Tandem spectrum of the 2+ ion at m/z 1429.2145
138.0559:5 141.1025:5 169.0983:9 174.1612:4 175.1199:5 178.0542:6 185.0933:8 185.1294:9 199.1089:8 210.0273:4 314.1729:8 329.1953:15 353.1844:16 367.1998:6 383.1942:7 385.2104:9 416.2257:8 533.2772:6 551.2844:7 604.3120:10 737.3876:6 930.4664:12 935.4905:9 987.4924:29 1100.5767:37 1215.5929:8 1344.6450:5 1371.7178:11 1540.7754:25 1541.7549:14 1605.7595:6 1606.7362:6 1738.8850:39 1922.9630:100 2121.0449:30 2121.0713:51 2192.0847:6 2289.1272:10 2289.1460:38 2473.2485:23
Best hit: LAEAPSPAPTPSPTPVEDLGPQTSTSPGR
Estimated confidence: 0.99
Alternative assignments: nothing close
Chemical formula: C123H197N33O45
Mass error: +0.1 ppm
Matched intensity: 76%
Taxon: Homo sapiens
Observed mass: 2856.414 Da
Residues whose order the peaks leave open: L1-A2, P5-S6, P9-T10, P11-S12, P13-T14, P15-V16, P21-T23, S24-T25, P27-G28
Peak assignments: 141.1025 [int. AP-CO]; 169.0983 [int. AP]; 175.1199 [y1]; 185.0933 [int. PS]; 185.1294 [b2]; 199.1089 [int. PT]; 314.1729 [b3]; 329.1953 [y3]; 353.1844 [int. APSP]; 367.1998 [b4-H2O]; 383.1942 [int. PTPS]; 385.2104 [b4]; 416.2257 [y4]; 551.2844 [b6-H2O]; 604.3120 [y6]; 737.3876 [b8]; 930.4664 [y9]; 935.4905 [b10]; 987.4924 [y10]; 1100.5767 [y11]; 1215.5929 [y12]; 1344.6450 [y13]; 1540.7754 [y15]; 1738.8850 [y17]; 1922.9630 [y19]; 2121.0449 [y21]; 2192.0847 [y22]; 2289.1272 [y23]; 2473.2485 [y25]

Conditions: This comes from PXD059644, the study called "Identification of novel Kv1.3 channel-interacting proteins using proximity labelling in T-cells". Source organism: Homo sapiens. Protein digestion was performed with trypsin. Acquisition instrument: Q Exactive. Fragment peaks have been charge-reduced to 1+ wherever their charge could be determined.